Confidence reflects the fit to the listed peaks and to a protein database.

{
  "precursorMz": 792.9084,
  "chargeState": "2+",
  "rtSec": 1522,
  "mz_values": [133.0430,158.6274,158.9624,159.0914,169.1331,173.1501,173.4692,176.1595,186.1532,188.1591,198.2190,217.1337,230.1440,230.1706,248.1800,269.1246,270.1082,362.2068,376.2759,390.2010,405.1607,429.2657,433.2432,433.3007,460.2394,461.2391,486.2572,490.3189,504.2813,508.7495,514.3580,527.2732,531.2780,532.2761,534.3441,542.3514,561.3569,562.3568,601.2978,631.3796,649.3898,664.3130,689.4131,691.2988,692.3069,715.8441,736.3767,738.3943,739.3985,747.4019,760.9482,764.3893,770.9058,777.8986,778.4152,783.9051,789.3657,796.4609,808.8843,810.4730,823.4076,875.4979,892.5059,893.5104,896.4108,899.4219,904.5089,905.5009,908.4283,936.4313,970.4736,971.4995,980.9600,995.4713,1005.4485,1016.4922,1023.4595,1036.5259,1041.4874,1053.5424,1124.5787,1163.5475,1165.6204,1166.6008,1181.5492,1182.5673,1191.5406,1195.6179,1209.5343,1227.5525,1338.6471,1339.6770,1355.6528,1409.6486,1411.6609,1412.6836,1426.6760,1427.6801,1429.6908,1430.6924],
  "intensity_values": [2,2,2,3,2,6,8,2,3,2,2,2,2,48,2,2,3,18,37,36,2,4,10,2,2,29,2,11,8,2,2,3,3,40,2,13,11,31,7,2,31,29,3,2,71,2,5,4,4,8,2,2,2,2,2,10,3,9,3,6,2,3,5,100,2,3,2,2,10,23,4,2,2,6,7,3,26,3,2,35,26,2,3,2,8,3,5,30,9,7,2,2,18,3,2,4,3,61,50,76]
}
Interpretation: (+229.16)-C(+57.02)AAC(+57.02)PFSWK(+229.16)
Confidence: near certain
Next best: -
Mods: a TMT 6/10/11-plex tag on the N-terminus, carbamidomethylation on C1, carbamidomethylation on C4 and a TMT 6/10/11-plex tag on K9; Error: +1.8 ppm; Protein: Flagellar associated protein (CHLRE_02g077750v5, A0A2K3E094); Protein positions: 614-622; Measured neutral mass: 1583.802 Da; Residues the ladder does not order: none
Fragment assignments: imm(C(cam)) (133.04); imm(W) (159.09); cleaved tag (230.17); a1 (362.21); y1 (376.28); b1 (390.20); int. C(+57.02)PF (405.16); a2 (433.24); b2 (461.24); a3 (504.28); y6++ (527.27); b3 (532.28); y2 (562.36); y3-H2O (631.38); y3 (649.39); a4 (664.31); b4 (692.31); parent-H2O++ (783.91); b5 (789.37); y4 (796.46); y5-H2O (875.50); y5 (893.51); a6 (908.43); b6 (936.43); a7 (995.47); b7-H2O (1005.45); b7 (1023.46); y6-NH3 (1036.53); y6 (1053.54); y7 (1124.58); a8 (1181.55); b8-H2O (1191.54); y8 (1195.62); b8 (1209.53)

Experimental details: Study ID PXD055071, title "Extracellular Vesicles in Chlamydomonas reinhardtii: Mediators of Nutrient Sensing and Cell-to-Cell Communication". Species of origin: Chlamydomonas reinhardtii. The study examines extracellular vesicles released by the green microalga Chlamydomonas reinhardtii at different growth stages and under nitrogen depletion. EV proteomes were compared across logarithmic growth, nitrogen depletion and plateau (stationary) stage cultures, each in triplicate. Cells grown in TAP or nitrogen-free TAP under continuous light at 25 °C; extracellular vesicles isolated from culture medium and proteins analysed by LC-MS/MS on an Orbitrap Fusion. The proteins had been digested by trypsin. Run on Orbitrap Fusion, fragmented with HCD.